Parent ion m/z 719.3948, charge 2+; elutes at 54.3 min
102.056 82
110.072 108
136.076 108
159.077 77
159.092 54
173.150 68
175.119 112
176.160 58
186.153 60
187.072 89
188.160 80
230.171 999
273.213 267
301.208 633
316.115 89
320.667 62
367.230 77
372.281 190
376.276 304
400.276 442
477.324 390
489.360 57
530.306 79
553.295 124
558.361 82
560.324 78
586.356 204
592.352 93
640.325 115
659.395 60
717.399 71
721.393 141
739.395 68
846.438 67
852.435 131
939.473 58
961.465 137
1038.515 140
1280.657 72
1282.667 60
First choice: [TMT6plex]-AVWMEDTK[TMT6plex]
Match confidence: 0.99
Molecular formula: C59[13C]8H106N12[15N]2O18S
Mass error: +0.8 ppm
Share of listed intensity explained: 72%
Bonds covered: 7 of 7
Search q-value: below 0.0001
Order not fixed by the main ion series: none
Ion assignments:
102.056 82 immonium E
110.072 108 ?
136.076 108 ?
159.077 77 ?
159.092 54 immonium W
173.150 68 ?
175.119 112 ?
176.160 58 ?
186.153 60 ?
187.072 89 ?
188.160 80 ?
230.171 999 whole tag
273.213 267 a1
301.208 633 b1
316.115 89 ?
320.667 62 ?
367.230 77 ?
372.281 190 a2
376.276 304 y1
400.276 442 b2
477.324 390 y2
489.360 57 ?
530.306 79 ?
553.295 124 ?
558.361 82 a3
560.324 78 ?
586.356 204 b3
592.352 93 y3
640.325 115 ?
659.395 60 ?
717.399 71 b4
721.393 141 y4
739.395 68 ?
846.438 67 b5
852.435 131 y5
939.473 58 ?
961.465 137 b6
1038.515 140 y6
1280.657 72 ?
1282.667 60 ?

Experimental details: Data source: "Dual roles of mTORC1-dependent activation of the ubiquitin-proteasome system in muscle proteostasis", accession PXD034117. Origin (species): Mus musculus. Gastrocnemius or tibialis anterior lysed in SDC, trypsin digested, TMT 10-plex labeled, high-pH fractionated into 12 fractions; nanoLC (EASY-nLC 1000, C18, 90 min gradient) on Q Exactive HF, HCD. Proteins were digested with trypsin. The experiment used Q Exactive HF as its mass spectrometer.